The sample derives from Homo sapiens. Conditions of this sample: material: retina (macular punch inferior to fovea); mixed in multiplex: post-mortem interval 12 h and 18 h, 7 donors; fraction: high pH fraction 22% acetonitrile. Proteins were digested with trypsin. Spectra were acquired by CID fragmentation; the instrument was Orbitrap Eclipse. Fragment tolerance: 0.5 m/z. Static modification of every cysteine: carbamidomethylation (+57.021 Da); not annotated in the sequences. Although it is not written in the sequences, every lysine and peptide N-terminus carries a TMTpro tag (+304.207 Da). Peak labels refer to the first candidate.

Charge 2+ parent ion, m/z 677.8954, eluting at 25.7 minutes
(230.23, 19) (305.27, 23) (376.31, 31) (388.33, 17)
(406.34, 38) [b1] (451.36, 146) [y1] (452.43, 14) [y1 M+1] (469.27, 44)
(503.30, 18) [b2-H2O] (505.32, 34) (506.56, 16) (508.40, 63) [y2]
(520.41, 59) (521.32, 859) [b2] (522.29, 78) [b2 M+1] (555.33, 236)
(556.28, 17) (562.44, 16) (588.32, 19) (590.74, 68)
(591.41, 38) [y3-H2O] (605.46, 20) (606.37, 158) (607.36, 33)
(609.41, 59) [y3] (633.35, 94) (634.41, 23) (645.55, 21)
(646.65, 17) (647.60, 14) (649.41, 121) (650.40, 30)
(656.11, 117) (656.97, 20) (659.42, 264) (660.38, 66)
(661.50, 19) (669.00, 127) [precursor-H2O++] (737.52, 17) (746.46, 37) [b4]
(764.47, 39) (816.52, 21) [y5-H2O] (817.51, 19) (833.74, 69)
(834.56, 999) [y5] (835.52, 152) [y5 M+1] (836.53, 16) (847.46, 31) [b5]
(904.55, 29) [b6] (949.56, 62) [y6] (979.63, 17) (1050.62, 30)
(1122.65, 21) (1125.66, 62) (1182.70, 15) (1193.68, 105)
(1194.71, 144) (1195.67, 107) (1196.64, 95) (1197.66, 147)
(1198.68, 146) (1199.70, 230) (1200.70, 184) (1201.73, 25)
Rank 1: TDPQTGK (very high)
Mass error: +1.0 ppm
Share of listed intensity explained: 47%
Bond coverage: 5 of 6
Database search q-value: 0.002
Protein match: Glycerol-3-phosphate dehydrogenase, mitochondrial (GPD2, P43304)